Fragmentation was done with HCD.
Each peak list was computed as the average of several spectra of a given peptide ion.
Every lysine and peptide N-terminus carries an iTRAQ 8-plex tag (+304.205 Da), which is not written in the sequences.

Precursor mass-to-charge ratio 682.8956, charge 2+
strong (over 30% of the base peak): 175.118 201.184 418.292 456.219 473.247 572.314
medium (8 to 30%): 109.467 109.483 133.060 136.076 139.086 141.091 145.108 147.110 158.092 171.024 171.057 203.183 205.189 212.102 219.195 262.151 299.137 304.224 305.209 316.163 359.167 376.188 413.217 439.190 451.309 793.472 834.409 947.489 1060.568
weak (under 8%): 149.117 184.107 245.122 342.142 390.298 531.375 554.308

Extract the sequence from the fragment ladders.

From precursor m/z 682.8956 and charge 2+, the neutral mass comes to 1363.777 Da.

y series | from C-terminus | start H2O + H+ (19.018):
y1 175.118: +156.100 = R
y2 262.151: +87.033 = S
y3 376.188: +114.037 = N
y4 473.247: +97.059 = P
y5 572.314: +99.067 = V
y7 834.409: +262.095 = tentatively D + F, or M + M, order unknown
y8 947.489: +113.080 = L/I
Last y ion to MH+: 417.29 = L/I with the terminal +304.21

We read the b series from the N-terminus, starting from a proton (1.007):
b1 418.292: +417.285 = L/I with the terminal +304.21
b2 531.375: +113.083 = L/I
b4 793.472: +262.097 = tentatively D + F, or M + M, order unknown

Reading, N- to C-terminus: LL<gap 262.097>VPNSR (unresolved stretches are given as masses). Read L as L or I.

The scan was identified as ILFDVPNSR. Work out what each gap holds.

- FD: calculated 262.095, observed 262.097
The peptide's calculated mass is 1363.777 Da.

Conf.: 99%
What each peak is: y(1) (175.118), y(2) (262.151), y(3) (376.188), y(4) (473.247), y(5) (572.314), y(7) (834.409), y(8) (947.489), b(1) (418.292), b(2) (531.375), b(4) (793.472), y(1)-NH3 (158.092), y(2)-NH3 (245.122), y(3)-NH3 (359.167), y(4)-NH3 (456.219), y(5)-H2O (554.308), a(1) (390.298), internal-PN-CO (184.107), internal-PN (212.102), internal-PNS (299.137), whole tag (305.209)